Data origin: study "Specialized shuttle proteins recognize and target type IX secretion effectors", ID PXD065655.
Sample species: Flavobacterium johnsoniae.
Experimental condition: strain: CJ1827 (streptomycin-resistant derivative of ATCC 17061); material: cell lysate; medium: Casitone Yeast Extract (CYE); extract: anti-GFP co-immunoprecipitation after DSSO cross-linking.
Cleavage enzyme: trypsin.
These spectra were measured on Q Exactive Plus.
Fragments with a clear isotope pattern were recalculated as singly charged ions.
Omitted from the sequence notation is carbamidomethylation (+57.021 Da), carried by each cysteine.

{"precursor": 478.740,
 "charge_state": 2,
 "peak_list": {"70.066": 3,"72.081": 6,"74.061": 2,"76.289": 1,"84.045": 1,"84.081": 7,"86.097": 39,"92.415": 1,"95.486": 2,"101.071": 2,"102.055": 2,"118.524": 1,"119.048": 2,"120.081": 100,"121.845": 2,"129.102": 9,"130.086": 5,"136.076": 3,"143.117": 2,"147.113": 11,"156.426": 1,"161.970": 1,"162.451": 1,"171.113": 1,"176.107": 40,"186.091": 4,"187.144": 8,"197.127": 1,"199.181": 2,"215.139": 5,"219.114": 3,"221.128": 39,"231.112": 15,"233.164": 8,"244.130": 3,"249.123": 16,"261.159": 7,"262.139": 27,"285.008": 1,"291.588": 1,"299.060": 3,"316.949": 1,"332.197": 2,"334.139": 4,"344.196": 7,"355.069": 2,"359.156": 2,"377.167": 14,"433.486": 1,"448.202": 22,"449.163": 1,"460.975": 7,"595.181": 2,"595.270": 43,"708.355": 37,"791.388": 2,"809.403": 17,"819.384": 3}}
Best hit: FTLFADDK
Reliability: secure
Formula: C45H65N9O14
Monoisotopic mass: 955.4651 Da
Share of listed intensity explained: 82%
Neutral mass: 955.465 Da
Stretches of unproven order: none
Peak identities:
mz,ion
74.061,imm(T)
84.081,imm(K-NH3)
86.097,imm(L/I)
120.081,imm(F)
129.102,y1-H2O
130.086,y1-NH3
147.113,y1
187.144,int. TL-CO
197.127,int. TL-H2O
215.139,int. TL
219.114,int. FA
221.128,a2
231.112,b2-H2O
233.164,int. LF-CO
244.130,y2-H2O
249.123,b2
261.159,int. LF
262.139,y2
332.197,int. LFA
334.139,int. FAD
344.196,b3-H2O
359.156,y3-H2O
377.167,y3
448.202,y4
449.163,int. FADD
595.270,y5
708.355,y6
791.388,y7-H2O
809.403,y7